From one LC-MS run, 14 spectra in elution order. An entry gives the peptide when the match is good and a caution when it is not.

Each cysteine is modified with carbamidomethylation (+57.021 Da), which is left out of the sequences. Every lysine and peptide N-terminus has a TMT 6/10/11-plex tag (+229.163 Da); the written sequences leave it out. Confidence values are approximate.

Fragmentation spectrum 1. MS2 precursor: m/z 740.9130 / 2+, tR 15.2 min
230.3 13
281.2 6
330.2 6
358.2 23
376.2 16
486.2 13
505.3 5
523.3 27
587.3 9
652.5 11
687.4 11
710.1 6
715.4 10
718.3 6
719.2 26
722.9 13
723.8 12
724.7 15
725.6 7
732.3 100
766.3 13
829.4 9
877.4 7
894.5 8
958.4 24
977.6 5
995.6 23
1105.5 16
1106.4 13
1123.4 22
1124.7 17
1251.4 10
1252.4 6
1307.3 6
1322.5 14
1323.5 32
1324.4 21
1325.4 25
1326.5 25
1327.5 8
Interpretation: QQTQNEFK (99%)
Modifications: only the fixed ones | Backbone bonds with an ion: 7 of 7 | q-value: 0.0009 | Observed mass: 1479.811 Da | Residues the ladder does not order: none
Labelled peaks: 376.2 -> y1; 523.3 -> y2; 652.5 -> y3; 766.3 -> y4; 894.5 -> y5; 995.6 -> y6; 1123.4 -> y7; 358.2 -> b1; 486.2 -> b2; 587.3 -> b3; 715.4 -> b4; 829.4 -> b5; 958.4 -> b6; 1105.5 -> b7; 505.3 -> y2-H2O; 877.4 -> y5-NH3; 977.6 -> y6-H2O; 330.2 -> a1; 687.4 -> a4; 732.3 -> prec-H2O 2+; 1106.4 -> b7 iso1

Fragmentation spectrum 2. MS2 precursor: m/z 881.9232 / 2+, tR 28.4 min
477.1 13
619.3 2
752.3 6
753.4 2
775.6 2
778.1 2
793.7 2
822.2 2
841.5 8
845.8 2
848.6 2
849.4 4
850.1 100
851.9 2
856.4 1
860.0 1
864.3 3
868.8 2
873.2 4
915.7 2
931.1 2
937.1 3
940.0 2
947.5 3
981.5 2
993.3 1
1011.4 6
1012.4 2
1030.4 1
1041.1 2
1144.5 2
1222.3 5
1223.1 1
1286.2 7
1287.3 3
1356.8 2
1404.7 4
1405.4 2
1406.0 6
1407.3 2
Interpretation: IM(ox)ENYDCDTK (90%)
Modifications: oxidation on M2 | Backbone bonds with an ion: 3 of 9 | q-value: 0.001 | Observed mass: 1761.832 Da | Residues the ladder does not order: I1-E3, N4-D6, C7-D8, T9-K10
Labelled peaks: 477.1 -> y2; 752.3 -> y4; 1144.5 -> y7; 619.3 -> b3; 1011.4 -> b6; 849.4 -> y5-H2O; 753.4 -> y4 iso1

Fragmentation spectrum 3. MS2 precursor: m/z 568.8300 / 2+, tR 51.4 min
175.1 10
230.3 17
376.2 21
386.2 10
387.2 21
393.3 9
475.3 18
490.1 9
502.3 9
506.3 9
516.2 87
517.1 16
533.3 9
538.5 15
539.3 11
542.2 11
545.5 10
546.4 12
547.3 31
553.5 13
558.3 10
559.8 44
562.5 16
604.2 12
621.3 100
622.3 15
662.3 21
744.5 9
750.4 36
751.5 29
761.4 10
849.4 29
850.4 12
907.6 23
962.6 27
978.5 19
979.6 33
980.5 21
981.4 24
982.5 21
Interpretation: YIDEVIR (98%)
Modifications: only the fixed ones | Backbone bonds with an ion: 6 of 6 | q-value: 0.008 | Observed mass: 1135.645 Da | Residues the ladder does not order: none
Labelled peaks: 175.1 -> y1; 387.2 -> y3; 516.2 -> y4; 744.5 -> y6; 393.3 -> b1; 506.3 -> b2; 621.3 -> b3; 750.4 -> b4; 849.4 -> b5; 962.6 -> b6; 559.8 -> prec-H2O 2+; 517.1 -> y4 iso1; 622.3 -> b3 iso1; 850.4 -> b5 iso1

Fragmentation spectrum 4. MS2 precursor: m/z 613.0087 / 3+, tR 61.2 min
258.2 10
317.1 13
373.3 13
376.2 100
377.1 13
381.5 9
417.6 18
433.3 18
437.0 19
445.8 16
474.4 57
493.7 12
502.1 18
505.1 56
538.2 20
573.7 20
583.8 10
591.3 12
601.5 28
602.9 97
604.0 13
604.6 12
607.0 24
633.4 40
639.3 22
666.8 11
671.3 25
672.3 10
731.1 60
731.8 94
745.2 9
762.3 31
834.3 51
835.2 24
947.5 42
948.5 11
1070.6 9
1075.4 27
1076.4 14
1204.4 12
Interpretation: DNVLYLQEQEK (99%)
Modifications: only the fixed ones | Backbone bonds with an ion: 7 of 10 | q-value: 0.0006 | Observed mass: 1836.004 Da | Residues the ladder does not order: D1-L4
Labelled peaks: 376.2 -> y1; 505.1 -> y2; 633.4 -> y3; 762.3 -> y4; 445.8 -> y5 2+; 502.1 -> y6 2+; 583.8 -> y7 2+; 671.3 -> b4; 834.3 -> b5; 417.6 -> b5 2+; 947.5 -> b6; 474.4 -> b6 2+; 1075.4 -> b7; 538.2 -> b7 2+; 1204.4 -> b8; 602.9 -> b8 2+; 666.8 -> b9 2+; 731.8 -> b10 2+; 317.1 -> a1 or y3 2+; 493.7 -> y6-NH3 2+ or y6-H2O 2+; 607.0 -> prec-H2O 3+; 377.1 -> y1 iso1; 672.3 -> b4 iso1; 835.2 -> b5 iso1; 948.5 -> b6 iso1; 1076.4 -> b7 iso1

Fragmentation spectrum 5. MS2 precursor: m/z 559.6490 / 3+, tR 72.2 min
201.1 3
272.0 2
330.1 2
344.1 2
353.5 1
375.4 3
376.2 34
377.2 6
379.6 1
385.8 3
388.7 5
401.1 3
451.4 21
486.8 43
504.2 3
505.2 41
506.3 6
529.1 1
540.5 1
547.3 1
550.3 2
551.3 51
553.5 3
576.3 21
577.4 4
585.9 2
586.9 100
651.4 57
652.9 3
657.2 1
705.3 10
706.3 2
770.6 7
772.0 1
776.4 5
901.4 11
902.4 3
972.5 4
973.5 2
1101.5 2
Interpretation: EAVQLMAEAEK (99%)
Modifications: only the fixed ones | Backbone bonds with an ion: 6 of 10 | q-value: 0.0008 | Observed mass: 1675.925 Da | Residues the ladder does not order: E1-L5
Labelled peaks: 376.2 -> y1; 505.2 -> y2; 576.3 -> y3; 705.3 -> y4; 776.4 -> y5; 388.7 -> y5 2+; 770.6 -> b5; 385.8 -> b5 2+; 901.4 -> b6; 451.4 -> b6 2+; 972.5 -> b7; 486.8 -> b7 2+; 1101.5 -> b8; 551.3 -> b8 2+; 586.9 -> b9 2+; 651.4 -> b10 2+; 377.2 -> y1 iso1; 506.3 -> y2 iso1; 577.4 -> y3 iso1; 706.3 -> y4 iso1; 902.4 -> b6 iso1; 973.5 -> b7 iso1

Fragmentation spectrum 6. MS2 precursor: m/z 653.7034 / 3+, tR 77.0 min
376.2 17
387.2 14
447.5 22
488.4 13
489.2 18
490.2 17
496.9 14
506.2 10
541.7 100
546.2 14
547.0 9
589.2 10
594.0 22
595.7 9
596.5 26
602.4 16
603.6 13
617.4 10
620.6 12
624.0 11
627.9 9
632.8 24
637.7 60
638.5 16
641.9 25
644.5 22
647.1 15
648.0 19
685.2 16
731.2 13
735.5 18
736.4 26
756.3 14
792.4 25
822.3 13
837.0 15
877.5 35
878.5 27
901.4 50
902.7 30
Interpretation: EEERPPDFQLLK (99%)
Modifications: only the fixed ones | Backbone bonds with an ion: 7 of 11 | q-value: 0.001 | Observed mass: 1958.088 Da | Residues the ladder does not order: E1-E3, F8-Q9
Labelled peaks: 376.2 -> y1; 489.2 -> y2; 602.4 -> y3; 877.5 -> y5; 496.9 -> y6 2+; 594.0 -> y8 2+; 617.4 -> b3; 387.2 -> b4 2+; 541.7 -> b7 2+; 756.3 -> b4-NH3; 589.2 -> a3

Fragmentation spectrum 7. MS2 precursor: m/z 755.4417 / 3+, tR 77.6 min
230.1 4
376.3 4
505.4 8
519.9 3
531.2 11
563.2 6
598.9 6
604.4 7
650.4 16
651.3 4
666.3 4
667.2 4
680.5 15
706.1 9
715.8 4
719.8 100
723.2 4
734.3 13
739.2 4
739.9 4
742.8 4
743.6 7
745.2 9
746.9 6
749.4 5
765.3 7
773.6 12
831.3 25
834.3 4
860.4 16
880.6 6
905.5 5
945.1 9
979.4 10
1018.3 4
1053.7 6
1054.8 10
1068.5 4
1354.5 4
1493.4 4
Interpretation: ALKPGLSAYADDVEK (99%)
Modifications: only the fixed ones | Backbone bonds with an ion: 8 of 14 | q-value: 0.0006 | Observed mass: 2263.303 Da | Residues the ladder does not order: A1-L6, S7-A8
Labelled peaks: 376.3 -> y1; 505.4 -> y2; 604.4 -> y3; 719.8 -> y4; 834.3 -> y5; 905.5 -> y6; 1068.5 -> y7; 519.9 -> b6 2+; 598.9 -> b8 2+; 680.5 -> b9 2+; 715.8 -> b10 2+; 773.6 -> b11 2+; 831.3 -> b12 2+; 880.6 -> b13 2+; 945.1 -> b14 2+; 743.6 -> a3

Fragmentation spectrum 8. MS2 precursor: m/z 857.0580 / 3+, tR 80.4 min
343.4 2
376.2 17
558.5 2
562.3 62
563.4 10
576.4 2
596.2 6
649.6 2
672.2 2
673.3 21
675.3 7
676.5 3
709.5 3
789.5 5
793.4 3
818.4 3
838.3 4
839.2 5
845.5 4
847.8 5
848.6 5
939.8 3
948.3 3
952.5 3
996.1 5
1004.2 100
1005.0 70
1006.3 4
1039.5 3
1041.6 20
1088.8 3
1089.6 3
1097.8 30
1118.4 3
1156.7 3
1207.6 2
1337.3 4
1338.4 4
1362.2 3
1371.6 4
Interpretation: DACVYNSCYCEENIWK (99%)
Modifications: only the fixed ones | Backbone bonds with an ion: 7 of 15 | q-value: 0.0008 | Observed mass: 2568.152 Da | Residues the ladder does not order: D1-Y5, C8-Y9, C10-E12, N13-I14
Labelled peaks: 376.2 -> y1; 562.3 -> y2; 789.5 -> y4; 1207.6 -> y7; 838.3 -> b5; 952.5 -> b6; 1039.5 -> b7; 1004.2 -> b14 2+; 1097.8 -> b15 2+; 563.4 -> y2 iso1

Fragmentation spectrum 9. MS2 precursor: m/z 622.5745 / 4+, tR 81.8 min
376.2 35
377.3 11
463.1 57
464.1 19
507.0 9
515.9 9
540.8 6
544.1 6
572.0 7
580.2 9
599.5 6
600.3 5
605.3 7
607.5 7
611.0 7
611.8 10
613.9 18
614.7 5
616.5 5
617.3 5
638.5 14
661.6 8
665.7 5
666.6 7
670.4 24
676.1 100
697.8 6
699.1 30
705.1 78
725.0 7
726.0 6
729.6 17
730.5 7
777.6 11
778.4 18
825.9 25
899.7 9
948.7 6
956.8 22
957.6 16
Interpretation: QTIENSQGAYQEAFDISK (90%)
Modifications: only the fixed ones | Backbone bonds with an ion: 7 of 17 | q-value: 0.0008 | Observed mass: 2486.269 Da | Residues the ladder does not order: Q1-Q7, G8-A9, Q11-A13, F14-D15
Labelled peaks: 376.2 -> y1; 463.1 -> y2; 729.6 -> y11 2+; 515.9 -> b7 2+; 580.2 -> b9 2+; 661.6 -> b10 2+; 825.9 -> b13 2+; 956.8 -> b15 2+; 377.3 -> y1 iso1; 464.1 -> y2 iso1

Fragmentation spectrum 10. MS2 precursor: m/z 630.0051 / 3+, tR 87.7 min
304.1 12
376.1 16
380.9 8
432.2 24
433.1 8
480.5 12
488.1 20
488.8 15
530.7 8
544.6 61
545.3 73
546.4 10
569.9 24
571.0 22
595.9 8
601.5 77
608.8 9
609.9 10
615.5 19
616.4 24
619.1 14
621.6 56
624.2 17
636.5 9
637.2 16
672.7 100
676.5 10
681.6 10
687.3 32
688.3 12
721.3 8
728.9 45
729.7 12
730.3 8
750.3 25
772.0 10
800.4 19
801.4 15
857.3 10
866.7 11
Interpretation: M(ox)MQNPQILAALQER (55%) / MM(ox)QNPQILAALQER (40%)
Observed mass: 1886.993 Da
Labelled peaks, taking the likeliest candidate: 304.1 -> y2; 432.2 -> y3; 545.3 -> y4; 616.4 -> y5; 687.3 -> y6; 800.4 -> y7; 569.9 -> y10 2+; 750.3 -> b4; 544.6 -> b7 2+; 601.5 -> b8 2+; 637.2 -> b9 2+; 672.7 -> b10 2+; 728.9 -> b11 2+; 857.3 -> b13 2+; 624.2 -> prec-H2O 3+; 433.1 -> y3 iso1; 546.4 -> y4 iso1; 688.3 -> y6 iso1

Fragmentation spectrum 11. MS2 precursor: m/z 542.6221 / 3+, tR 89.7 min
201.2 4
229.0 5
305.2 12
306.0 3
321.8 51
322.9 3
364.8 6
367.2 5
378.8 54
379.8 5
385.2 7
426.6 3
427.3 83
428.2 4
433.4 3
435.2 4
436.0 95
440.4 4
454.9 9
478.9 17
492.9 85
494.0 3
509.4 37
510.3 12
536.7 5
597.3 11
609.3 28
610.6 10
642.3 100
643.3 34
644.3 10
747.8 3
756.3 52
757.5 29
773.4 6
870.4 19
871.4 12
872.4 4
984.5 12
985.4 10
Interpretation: HIEFPMPCPLR (99%)
Modifications: only the fixed ones | Backbone bonds with an ion: 5 of 10 | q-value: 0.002 | Observed mass: 1624.844 Da | Residues the ladder does not order: H1-E3, P7-C8, P9-R11
Labelled peaks: 385.2 -> y3; 642.3 -> y5; 321.8 -> y5 2+; 773.4 -> y6; 870.4 -> y7; 436.0 -> y7 2+; 509.4 -> y8 2+; 609.3 -> b3; 305.2 -> b3 2+; 756.3 -> b4; 378.8 -> b4 2+; 427.3 -> b5 2+; 984.5 -> b6; 492.9 -> b6 2+; 536.7 -> prec-H2O 3+; 643.3 -> y5 iso1; 757.5 -> b4 iso1; 871.4 -> y7 iso1

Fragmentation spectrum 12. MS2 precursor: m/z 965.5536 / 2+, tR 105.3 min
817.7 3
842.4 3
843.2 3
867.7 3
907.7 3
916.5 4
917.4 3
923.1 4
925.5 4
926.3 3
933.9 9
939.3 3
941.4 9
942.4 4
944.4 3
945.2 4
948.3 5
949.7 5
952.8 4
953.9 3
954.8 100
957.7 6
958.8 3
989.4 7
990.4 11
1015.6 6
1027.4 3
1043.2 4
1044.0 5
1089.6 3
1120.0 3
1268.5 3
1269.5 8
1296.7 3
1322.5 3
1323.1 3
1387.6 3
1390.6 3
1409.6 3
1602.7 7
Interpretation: VSQGLQVPAVSLYPSR (60%) / something else (40%)
Observed mass: 1929.093 Da
Labelled peaks: 989.4 -> y9; 842.4 -> b6; 941.4 -> b7; 942.4 -> b7 iso1

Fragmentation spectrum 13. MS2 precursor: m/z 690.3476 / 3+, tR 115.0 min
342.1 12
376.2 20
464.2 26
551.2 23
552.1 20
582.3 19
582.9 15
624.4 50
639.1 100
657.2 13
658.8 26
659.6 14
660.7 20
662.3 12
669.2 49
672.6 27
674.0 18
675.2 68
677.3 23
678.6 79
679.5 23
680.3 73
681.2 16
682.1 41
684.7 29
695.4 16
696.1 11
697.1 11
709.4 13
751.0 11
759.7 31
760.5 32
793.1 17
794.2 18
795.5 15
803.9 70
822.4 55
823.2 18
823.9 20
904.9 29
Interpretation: LSTGSFPEDLLESDSSR (90%)
Modifications: only the fixed ones | Backbone bonds with an ion: 7 of 16 | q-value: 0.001 | Observed mass: 2068.021 Da | Residues the ladder does not order: L1-F6, P7-D9, D14-S15, S16-R17
Labelled peaks: 464.2 -> y4; 551.2 -> y5; 680.3 -> y6; 624.4 -> y11 2+; 822.4 -> b6; 582.3 -> b9 2+; 639.1 -> b10 2+; 695.4 -> b11 2+; 759.7 -> b12 2+; 904.9 -> b15 2+; 751.0 -> b12-H2O 2+; 681.2 -> y6 iso1; 823.2 -> b6 iso1

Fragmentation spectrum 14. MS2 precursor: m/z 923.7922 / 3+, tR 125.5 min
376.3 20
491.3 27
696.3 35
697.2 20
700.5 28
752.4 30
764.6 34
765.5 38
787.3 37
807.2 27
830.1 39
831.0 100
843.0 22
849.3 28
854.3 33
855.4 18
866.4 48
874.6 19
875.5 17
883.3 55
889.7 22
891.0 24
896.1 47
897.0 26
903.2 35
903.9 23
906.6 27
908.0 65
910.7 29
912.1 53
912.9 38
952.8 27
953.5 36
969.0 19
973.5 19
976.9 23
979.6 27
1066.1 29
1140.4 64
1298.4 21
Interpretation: QCQQQADEVTEIMLNNFDK (90%)
Modifications: only the fixed ones | Backbone bonds with an ion: 7 of 18 | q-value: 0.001 | Observed mass: 2768.355 Da | Residues the ladder does not order: Q1-A6, D7-I12, N16-F17
Labelled peaks: 376.3 -> y1; 491.3 -> y2; 752.4 -> y4; 866.4 -> y5; 979.6 -> y6; 973.5 -> b6; 830.1 -> b12 2+; 896.1 -> b13 2+; 952.8 -> b14 2+; 1140.4 -> b17 2+; 849.3 -> y5-NH3; 700.5 -> b10-H2O 2+

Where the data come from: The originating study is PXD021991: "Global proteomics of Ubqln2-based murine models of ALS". Species listed for the study: Homo sapiens and Mus musculus. The proteins had been digested by trypsin. Fragmentation type: CID. MS2 resolution: low (0.5 m/z tolerance).